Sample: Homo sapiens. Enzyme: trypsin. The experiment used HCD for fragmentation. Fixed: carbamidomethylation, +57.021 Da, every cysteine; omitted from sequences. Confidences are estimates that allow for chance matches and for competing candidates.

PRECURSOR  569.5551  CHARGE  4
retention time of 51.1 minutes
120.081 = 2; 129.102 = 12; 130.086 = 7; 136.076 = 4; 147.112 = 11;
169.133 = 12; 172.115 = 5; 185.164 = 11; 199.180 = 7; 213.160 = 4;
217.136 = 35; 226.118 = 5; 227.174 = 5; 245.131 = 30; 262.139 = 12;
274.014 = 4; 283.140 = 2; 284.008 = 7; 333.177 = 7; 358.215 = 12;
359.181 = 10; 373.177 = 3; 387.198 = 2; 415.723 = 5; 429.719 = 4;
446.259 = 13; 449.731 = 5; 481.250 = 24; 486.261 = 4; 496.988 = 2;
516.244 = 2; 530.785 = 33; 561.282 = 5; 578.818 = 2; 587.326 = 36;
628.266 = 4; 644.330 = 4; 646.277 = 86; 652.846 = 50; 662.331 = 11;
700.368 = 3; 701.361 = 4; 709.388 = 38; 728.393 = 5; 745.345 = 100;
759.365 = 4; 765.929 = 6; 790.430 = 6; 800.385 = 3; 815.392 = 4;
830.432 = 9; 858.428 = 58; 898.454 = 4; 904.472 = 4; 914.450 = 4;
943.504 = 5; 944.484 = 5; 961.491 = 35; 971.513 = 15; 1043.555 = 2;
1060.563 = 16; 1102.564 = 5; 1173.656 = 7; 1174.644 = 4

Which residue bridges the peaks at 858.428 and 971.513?
Here the gap is 113.085, a match for leucine or isoleucine (L/I) with its residue mass of 113.084.

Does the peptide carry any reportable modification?
No, none to report.

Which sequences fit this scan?
* TERGSDVIIMLVGNKTDLADK | 99%

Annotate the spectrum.
745.345 [b7]; 646.277 [b6]; 858.428 [b8]; 652.846 [y12^2]; 709.388 [y13^2]; 587.326 [y11^2]; 217.136 [internal IM-28]; 961.491 [y9]; 530.785 [y10^2]; 245.131 [internal IM]; 481.250 [y9^2]; 1060.563 [y10]; 971.513 [b9]; 446.259 [y4]; 129.102 [y1-18]; 262.139 [y2]; 358.215 [internal IIM]; 662.331 [y6]; 185.164 [internal VI-28]; 147.112 [y1]; 830.432 [a8]; 333.177 [y3]; 199.180 [internal II-28]; 1173.656 [y11]; 130.086 [y1-17]; 765.929 [y14^2]; 790.430 [y7]; 227.174 [internal II]; 561.282 [y5]; 1102.564 [b10]; 213.160 [internal VI]; 644.330 [y6-18]; 429.719 [b8^2]; 628.266 [b6-18]; 486.261 [b9^2]; 904.472 [y8]; 373.177 [b7^2]; 387.198 [b3]; 578.818 [y11-17^2]

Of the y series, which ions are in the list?
y1, y2, y3, y4, y5, y6, y7, y8, y9, y10, y11, y12, y13 and y14.

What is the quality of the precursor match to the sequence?
A theoretical m/z of 569.5545 puts the error at +1.0 ppm.